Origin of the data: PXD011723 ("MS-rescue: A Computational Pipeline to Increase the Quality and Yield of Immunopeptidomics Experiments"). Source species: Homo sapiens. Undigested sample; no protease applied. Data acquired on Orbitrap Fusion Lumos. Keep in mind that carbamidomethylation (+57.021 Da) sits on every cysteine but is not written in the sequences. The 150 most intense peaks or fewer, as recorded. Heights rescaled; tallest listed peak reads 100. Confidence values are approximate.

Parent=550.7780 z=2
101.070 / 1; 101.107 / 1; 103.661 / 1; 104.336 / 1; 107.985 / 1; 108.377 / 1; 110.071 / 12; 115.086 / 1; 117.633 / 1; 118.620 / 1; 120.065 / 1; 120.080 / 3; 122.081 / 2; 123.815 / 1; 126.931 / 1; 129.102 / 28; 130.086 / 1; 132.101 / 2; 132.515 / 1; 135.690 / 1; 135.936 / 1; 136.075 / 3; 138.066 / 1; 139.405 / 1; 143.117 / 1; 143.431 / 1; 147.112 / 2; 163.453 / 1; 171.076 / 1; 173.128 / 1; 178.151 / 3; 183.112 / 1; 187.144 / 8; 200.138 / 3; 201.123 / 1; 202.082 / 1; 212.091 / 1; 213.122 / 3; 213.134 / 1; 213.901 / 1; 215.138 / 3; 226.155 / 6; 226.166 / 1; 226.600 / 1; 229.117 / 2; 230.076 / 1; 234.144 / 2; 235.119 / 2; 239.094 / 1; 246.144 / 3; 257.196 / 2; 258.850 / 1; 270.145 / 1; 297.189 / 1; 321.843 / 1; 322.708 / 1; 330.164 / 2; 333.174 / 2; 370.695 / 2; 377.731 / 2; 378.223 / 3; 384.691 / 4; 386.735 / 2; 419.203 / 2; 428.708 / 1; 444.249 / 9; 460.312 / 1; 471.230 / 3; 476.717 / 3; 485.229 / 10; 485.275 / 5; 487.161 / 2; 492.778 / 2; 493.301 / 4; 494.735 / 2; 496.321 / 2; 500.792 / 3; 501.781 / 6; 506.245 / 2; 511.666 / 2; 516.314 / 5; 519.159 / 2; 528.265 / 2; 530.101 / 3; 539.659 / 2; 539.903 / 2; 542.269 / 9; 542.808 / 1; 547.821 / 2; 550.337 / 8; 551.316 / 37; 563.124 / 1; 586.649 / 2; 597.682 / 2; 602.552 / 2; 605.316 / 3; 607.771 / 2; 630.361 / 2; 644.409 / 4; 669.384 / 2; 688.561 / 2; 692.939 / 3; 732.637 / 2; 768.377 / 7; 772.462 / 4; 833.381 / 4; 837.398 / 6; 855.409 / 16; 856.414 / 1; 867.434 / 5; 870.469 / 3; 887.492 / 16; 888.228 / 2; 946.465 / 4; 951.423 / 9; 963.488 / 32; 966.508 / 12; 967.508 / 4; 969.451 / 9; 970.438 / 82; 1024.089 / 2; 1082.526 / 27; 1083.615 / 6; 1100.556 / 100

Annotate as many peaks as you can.
110.071 imm. H, 132.101 y1, 136.075 imm. Y, 229.117 y2-NH3, 235.119 b2, 246.144 y2, 333.174 y3, 384.691 b6^2, 419.203 b7-H2O^2, 476.717 b8-NH3^2, 485.229 b8^2, 506.245 b4, 542.269 precursor-NH3^2, 605.316 b5, 768.377 b6, 837.398 b7-H2O, 855.409 b7, 856.414 b7 iso1, 946.465 y8-NH3, 963.488 y8, 969.451 b8

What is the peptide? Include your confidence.
HPRDVYSNL
Estimated confidence: 99%

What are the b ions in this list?
b2, b4, b5, b6, b7 and b8.

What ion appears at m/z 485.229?
At m/z 485.229 the ion is b8^2, which denotes the first 8 residues (HPRDVYSN), charge 2+.